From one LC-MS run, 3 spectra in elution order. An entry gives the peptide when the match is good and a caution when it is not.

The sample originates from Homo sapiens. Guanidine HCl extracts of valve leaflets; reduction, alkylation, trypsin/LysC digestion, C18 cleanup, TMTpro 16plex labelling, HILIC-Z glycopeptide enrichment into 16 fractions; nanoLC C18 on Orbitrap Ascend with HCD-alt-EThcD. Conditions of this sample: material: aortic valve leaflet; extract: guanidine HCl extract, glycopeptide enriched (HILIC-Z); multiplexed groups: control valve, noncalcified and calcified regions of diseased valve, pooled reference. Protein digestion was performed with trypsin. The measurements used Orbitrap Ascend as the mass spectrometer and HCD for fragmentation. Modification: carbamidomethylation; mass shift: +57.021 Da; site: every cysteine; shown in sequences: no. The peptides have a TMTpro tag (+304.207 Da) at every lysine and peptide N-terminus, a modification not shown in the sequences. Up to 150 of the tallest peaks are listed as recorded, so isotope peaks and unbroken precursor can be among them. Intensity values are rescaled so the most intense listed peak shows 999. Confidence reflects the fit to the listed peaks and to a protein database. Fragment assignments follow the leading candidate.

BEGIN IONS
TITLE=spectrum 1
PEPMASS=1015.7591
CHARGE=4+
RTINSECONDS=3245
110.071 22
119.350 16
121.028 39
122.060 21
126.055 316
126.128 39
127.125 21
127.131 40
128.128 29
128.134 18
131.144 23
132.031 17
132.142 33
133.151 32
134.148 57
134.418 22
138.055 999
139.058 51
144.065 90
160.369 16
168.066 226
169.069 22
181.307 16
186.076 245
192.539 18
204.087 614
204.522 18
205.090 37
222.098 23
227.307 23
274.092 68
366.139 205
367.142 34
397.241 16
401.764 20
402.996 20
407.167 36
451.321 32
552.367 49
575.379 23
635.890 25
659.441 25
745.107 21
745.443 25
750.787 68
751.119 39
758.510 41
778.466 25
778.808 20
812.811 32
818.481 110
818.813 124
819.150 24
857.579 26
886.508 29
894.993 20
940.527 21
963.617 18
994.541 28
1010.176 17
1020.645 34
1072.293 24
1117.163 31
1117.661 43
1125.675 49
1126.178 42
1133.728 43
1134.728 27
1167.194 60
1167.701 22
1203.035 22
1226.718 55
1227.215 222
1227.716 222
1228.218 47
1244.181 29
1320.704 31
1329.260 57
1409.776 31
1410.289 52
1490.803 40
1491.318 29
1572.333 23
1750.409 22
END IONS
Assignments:
451.321  y1
552.367  y2
659.441  b3
758.510  b4
857.579  b5
1020.645  b6
1133.728  b7
635.890  b8^2
138.055  ox HexNAc fragment
144.065  ox HexNAc fragment
168.066  ox HexNAc-2H2O
186.076  ox HexNAc-H2O
204.087  ox HexNAc
366.139  ox HexHexNAc
750.787  Y0^3
818.481  Y1^3
1125.675  Y0^2
1227.215  Y1^2
1409.776  Y3^2
1490.803  Y4^2
110.071  imm H
126.128  reporter
127.125  reporter
127.131  reporter
128.128  reporter
128.134  reporter
131.144  reporter
132.142  reporter
133.151  reporter
134.148  reporter
139.058  ox HexNAc fragment iso1
169.069  ox HexNAc-2H2O iso1
205.090  ox HexNAc iso1
367.142  ox HexHexNAc iso1
751.119  Y0^3 iso1
818.813  Y1^3 iso1
819.150  Y1^3 iso2
1126.178  Y0^2 iso1
1134.728  b7 iso1
1227.716  Y1^2 iso1
1228.218  Y1^2 iso2
1410.289  Y3^2 iso1
Peptide: LLQVVYLHSNNITK, glycosylated (about 1810 Da of glycan, composition uncertain)
How sure: 0.90
Runners-up: none in contention
Neutral mass: 4059.007 Da

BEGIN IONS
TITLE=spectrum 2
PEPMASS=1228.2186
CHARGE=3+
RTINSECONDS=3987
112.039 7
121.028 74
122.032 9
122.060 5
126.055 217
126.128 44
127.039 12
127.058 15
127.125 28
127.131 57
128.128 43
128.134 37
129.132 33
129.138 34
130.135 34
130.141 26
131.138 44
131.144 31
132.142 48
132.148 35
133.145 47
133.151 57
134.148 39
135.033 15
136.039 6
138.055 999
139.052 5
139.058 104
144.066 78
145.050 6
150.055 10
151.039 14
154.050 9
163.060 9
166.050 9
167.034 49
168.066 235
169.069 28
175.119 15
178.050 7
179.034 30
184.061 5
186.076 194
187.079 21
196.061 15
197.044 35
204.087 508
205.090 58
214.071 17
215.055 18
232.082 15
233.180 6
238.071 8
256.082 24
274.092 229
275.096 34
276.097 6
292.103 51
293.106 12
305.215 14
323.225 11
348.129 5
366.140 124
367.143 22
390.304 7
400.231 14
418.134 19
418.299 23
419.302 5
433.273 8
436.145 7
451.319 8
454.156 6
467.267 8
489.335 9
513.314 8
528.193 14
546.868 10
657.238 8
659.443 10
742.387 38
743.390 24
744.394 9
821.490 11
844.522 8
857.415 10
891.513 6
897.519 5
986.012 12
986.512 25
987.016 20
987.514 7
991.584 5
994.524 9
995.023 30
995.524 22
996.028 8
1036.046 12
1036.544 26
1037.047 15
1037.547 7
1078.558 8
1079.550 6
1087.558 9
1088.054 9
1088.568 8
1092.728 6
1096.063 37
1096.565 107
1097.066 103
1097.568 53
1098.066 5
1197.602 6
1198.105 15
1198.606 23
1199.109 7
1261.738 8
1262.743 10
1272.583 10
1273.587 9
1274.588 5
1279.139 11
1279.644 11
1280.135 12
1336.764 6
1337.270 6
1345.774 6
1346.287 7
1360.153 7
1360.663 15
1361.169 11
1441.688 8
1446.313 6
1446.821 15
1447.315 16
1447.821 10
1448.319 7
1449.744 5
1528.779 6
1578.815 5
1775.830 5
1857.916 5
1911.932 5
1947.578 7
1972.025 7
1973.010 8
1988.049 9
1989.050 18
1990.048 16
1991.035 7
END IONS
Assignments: none made
Peptide: no reliable match
Neutral mass: 3681.634 Da

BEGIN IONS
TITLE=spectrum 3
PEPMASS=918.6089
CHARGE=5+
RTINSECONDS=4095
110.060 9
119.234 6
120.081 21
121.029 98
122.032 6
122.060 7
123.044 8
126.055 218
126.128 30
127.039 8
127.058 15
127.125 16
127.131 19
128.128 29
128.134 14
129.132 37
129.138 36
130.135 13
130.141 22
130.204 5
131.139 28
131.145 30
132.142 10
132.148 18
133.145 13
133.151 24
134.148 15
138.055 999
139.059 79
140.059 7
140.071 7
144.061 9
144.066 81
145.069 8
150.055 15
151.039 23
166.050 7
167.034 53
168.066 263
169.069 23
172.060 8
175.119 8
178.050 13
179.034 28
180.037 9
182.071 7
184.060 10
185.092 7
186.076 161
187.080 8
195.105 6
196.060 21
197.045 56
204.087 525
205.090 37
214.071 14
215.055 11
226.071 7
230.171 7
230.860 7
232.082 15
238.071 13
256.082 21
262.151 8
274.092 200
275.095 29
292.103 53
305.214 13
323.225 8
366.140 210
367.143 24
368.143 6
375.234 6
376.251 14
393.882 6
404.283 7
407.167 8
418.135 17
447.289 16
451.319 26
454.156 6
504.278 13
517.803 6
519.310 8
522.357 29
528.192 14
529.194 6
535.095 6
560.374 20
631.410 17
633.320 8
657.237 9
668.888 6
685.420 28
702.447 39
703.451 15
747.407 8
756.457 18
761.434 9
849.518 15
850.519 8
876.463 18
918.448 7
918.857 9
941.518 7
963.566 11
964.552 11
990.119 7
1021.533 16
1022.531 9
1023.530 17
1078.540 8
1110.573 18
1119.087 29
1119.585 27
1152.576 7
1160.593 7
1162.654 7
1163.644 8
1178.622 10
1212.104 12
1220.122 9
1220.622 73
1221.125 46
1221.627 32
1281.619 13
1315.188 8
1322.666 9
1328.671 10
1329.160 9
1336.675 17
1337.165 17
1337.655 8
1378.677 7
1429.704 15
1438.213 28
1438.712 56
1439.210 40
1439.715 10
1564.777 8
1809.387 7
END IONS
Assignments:
451.319  y1
522.357  y2
685.420  y3
756.457  y4
876.463  b5
1023.530  b6
138.055  ox HexNAc fragment
144.066  ox HexNAc fragment
168.066  ox HexNAc-2H2O
186.076  ox HexNAc-H2O
204.087  ox HexNAc
274.092  ox NeuAc-H2O
292.103  ox NeuAc
366.140  ox HexHexNAc
528.192  ox Hex2HexNAc
1119.087  Y0^2
1220.622  Y1^2
120.081  imm F
305.214  tag ion
126.128  reporter
127.125  reporter
127.131  reporter
128.128  reporter
128.134  reporter
129.132  reporter
129.138  reporter
130.135  reporter
130.141  reporter
131.139  reporter
131.145  reporter
132.142  reporter
132.148  reporter
133.145  reporter
133.151  reporter
134.148  reporter
139.059  ox HexNAc fragment iso1
145.069  ox HexNAc fragment iso1
169.069  ox HexNAc-2H2O iso1
187.080  ox HexNAc-H2O iso1
205.090  ox HexNAc iso1
275.095  ox NeuAc-H2O iso1
367.143  ox HexHexNAc iso1
368.143  ox HexHexNAc iso2
529.194  ox Hex2HexNAc iso1
1119.585  Y0^2 iso1
1221.125  Y1^2 iso1
1221.627  Y1^2 iso2
Peptide: VDLEDFENNTAYAK plus an N-glycan near 2352 Da; its composition is open
How sure: 0.90
Runners-up: none in contention
Neutral mass: 4588.008 Da